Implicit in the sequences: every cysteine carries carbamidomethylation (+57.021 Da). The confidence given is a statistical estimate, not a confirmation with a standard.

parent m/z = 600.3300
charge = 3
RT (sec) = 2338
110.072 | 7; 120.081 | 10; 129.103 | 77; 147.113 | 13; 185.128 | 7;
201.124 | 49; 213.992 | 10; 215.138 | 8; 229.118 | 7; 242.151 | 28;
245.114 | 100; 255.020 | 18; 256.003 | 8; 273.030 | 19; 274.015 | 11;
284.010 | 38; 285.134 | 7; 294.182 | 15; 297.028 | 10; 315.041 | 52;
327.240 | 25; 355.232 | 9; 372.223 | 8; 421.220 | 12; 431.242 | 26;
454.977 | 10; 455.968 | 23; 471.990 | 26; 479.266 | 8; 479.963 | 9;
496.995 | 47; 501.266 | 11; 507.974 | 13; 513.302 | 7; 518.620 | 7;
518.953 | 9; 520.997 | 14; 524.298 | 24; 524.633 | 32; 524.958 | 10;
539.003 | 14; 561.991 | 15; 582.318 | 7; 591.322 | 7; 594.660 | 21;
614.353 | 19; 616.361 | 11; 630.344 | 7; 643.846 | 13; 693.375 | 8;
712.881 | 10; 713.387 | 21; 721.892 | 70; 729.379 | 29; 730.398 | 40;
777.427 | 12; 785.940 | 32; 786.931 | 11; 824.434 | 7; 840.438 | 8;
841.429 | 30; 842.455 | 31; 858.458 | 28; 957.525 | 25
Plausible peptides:
1) DIKGVSEIVQNGKHFK	highly likely
Modifications: none
Molecular formula: C80H131N23O24
Explained intensity: 53%
Bond coverage: 13 of 15
Organism: Homo sapiens
Observed mass: 1797.968 Da
Order not shown by the fragments: S6-E7, G12-K13
Labelled peaks: imm H (110.072) | imm F (120.081) | y1-H2O+ (129.103) | y1+ (147.113) | a2+ (201.124) | b2+ (229.118) | internal HF (285.134) | y2+ (294.182) | internal KGVS (372.223) | y7-NH3++ (421.220) | y3+ (431.242) | y8++ (479.266) | b5+ (513.302) | y14+++ (524.298) | y14+++ isotope (524.633) | y15+++ (561.991) | b6-H2O+ (582.318) | y10-H2O++ (591.322) | precursor-NH3+++ (594.660) | y5+ (616.361) | y11++ (643.846) | y12++ (693.375) | y13-H2O++ (712.881) | y13++ (721.892) | b7+ (729.379) | y6+ (730.398) | y14-NH3++ (777.427) | y14++ (785.940) | y7-NH3+ (841.429) | b8+ (842.455) | y7+ (858.458) | y8+ (957.525)

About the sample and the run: This sample is of Homo sapiens origin. Protease for the digest: trypsin. Precursor fragmentation: HCD.